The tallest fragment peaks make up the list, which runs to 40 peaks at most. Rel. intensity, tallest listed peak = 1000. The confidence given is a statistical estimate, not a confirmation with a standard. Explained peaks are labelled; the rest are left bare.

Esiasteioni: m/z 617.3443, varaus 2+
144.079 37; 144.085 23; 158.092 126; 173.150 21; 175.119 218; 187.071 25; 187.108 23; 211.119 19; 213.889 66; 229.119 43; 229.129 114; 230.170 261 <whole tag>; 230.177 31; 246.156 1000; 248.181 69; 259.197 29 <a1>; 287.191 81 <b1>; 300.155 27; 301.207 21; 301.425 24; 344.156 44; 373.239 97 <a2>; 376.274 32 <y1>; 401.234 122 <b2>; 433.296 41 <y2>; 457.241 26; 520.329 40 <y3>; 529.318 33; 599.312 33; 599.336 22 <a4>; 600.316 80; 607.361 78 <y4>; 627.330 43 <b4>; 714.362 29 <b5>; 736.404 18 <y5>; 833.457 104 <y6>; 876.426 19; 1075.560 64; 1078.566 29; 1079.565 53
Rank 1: (tmt)-GNPESSGK(tmt) - 99%
Elemental formula: C46[13C]8H90N12[15N]2O18 | Calculated monoisotopic mass: 1232.6767 Da | Mass error: -2.1 ppm | Share of listed intensity explained: 31% | Backbone bonds with an ion: 7 of 7 | From protein: G protein-regulated inducer of neurite outgrowth 1 (Gprin1, Q3UNH4) | Organism: Mus musculus

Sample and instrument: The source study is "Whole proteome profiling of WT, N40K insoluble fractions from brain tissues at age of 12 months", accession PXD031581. Taxonomy: Mus musculus. Conditions of this sample: run type: fraction series; material: hippocampus; time: 12 months of age; extract: RIPA-insoluble fraction (8 M urea, 2% SDS); tmt mix: wild type and N40K transgenic; fraction: 32. The protease here was trypsin. The spectra come from Q Exactive HF, and fragmentation was by HCD.